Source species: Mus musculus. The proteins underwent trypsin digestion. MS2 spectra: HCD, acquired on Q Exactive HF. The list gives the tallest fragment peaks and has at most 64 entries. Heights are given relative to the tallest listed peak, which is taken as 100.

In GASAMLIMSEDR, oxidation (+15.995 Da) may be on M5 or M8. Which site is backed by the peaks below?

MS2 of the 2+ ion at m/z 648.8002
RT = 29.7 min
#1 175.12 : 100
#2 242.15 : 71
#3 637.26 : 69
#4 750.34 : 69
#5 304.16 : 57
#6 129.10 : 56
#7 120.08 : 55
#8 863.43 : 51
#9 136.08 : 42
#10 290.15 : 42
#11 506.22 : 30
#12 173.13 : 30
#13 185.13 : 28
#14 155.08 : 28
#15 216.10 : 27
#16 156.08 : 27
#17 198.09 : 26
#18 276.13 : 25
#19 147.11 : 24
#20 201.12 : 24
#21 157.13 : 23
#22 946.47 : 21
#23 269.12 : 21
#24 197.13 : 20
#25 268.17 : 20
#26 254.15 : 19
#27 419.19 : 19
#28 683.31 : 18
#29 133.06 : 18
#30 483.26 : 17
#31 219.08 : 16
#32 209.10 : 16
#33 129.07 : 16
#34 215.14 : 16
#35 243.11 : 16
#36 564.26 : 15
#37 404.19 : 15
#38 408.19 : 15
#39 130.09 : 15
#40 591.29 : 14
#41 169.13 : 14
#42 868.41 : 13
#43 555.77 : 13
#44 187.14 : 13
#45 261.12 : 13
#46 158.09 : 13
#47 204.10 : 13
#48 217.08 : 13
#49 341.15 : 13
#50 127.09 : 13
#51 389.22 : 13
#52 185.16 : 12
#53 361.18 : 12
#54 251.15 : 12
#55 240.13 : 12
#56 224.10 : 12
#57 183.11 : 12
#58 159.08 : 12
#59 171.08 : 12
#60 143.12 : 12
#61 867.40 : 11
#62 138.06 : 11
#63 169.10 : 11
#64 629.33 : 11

A modification at M5 accounts for y5 at 637.26, y6 at 750.34 and y7 at 863.43, whereas one at M8 does not. M5 bears the modification, and the peptide is GASAM[Oxidation]LIMSEDR.

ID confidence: 0.99
Peak identities:
mz,ion
175.12,y1 +R
290.15,y2 +D
419.19,y3 +E
506.22,y4 +S
637.26,y5 +M
750.34,y6 +I
863.43,y7 +L
129.07,b2 +GA
216.10,b3 +S
158.09,y1-NH3
946.47,y8-CH4SO
198.09,b3-H2O
269.12,b4-H2O
483.26,b6-CH4SO